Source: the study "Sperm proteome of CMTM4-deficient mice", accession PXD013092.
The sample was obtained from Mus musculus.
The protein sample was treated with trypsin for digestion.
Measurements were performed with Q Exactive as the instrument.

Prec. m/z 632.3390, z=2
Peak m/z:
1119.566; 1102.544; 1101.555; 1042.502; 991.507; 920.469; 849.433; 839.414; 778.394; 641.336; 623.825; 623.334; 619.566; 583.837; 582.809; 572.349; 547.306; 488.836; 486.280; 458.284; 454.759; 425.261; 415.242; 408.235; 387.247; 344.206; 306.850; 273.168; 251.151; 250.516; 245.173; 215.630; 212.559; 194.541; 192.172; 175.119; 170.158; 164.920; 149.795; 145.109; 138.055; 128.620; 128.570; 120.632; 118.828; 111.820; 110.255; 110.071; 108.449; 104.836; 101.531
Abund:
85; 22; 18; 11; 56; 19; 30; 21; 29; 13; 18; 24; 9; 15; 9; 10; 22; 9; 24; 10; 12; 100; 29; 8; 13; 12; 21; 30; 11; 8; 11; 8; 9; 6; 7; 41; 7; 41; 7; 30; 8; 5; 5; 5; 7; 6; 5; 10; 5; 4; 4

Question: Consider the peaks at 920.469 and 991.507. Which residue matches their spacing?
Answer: The match is alanine (A): gap 71.038, residue mass 71.037.

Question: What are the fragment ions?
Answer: 175.119: y1 +R; 425.261: y3 +HL; 641.336: y5 +TD; 778.394: y6 +H; 849.433: y7 +A; 920.469: y8 +A; 991.507: y9 +A; 273.168: b1 +(+144.10)-Q; 344.206: b2 +A; 415.242: b3 +A; 486.280: b4 +A; 623.334: b5 +H; 839.414: b7 +TD; 408.235: y3-NH3; 245.173: a1; 387.247: a3; 458.284: a4; 623.825: p-NH3^2+; 251.151: HL internal; 110.071: imm H; 145.109: tag ion

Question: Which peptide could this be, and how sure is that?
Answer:
1) (+144.10)-QAAAHTDHLR: 0.99

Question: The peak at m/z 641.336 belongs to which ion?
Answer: Identity of m/z 641.336: y5 - the last 5 residues (TDHLR), charge 1+.